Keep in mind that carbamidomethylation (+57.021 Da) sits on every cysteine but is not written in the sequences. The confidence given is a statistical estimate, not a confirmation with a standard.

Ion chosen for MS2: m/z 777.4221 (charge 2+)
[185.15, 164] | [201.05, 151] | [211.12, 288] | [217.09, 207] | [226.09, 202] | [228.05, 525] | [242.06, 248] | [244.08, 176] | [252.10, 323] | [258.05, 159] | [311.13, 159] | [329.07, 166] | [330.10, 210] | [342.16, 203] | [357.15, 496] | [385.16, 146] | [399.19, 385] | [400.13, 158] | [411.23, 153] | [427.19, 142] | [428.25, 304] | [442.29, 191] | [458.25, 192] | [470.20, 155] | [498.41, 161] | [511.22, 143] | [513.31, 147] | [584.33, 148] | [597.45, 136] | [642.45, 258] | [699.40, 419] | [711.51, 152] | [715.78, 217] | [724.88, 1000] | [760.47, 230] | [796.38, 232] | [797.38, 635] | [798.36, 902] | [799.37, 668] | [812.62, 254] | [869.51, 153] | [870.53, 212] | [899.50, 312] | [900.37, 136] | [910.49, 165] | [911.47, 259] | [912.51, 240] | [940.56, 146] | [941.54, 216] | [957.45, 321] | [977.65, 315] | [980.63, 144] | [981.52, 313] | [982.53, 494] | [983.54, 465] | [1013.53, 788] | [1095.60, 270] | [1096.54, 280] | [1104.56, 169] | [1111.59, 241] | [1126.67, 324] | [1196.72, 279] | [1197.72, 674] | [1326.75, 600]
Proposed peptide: VQEAINSLGGSVFPK[+8.0142]
Confidence: 0.99
Calculated mass: 1552.8341 Da | Error: -2.8 ppm | Matched intensity: 38% | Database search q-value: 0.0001 | Protein: Translation initiation factor eIF2 assembly protein (CDC123, O75794) | Protein positions: 90-104 | Species: Homo sapiens | Precursor neutral mass: 1552.830 Da | Order not fixed by the main ion series: V1-Q2, G10-S11, P14-K15
Fragment annotation:
  211.12 b2-NH3
  228.05 b2
  252.10 y2
  329.07 a3
  357.15 b3
  399.19 y3
  411.23 b4-NH3
  428.25 b4
  498.41 y4
  513.31 a5
  642.45 y6
  699.40 y7
  812.62 y8
  899.50 y9
  900.37 y9 13C
  912.51 b9
  941.54 a10
  1013.53 y10
  1126.67 y11
  1197.72 y12
  1326.75 y13

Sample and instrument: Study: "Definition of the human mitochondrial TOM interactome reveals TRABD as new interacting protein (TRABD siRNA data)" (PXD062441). Species: Homo sapiens. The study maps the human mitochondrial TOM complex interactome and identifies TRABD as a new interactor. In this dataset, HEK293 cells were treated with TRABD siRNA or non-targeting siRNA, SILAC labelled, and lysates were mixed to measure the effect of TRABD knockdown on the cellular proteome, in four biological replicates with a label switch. The sample: strain: HEK293 Flp-In T-REx; material: whole cell lysate; medium: SILAC DMEM high glucose with 10% dialyzed FBS; time: 72 h after siRNA transfection; silac mix: TRABD siRNA versus non-targeting siRNA. Enzyme used for proteolysis: trypsin. Fragment spectra were generated by HCD and measured on Orbitrap Ascend. Fragment m/z values are accurate only to about 0.5.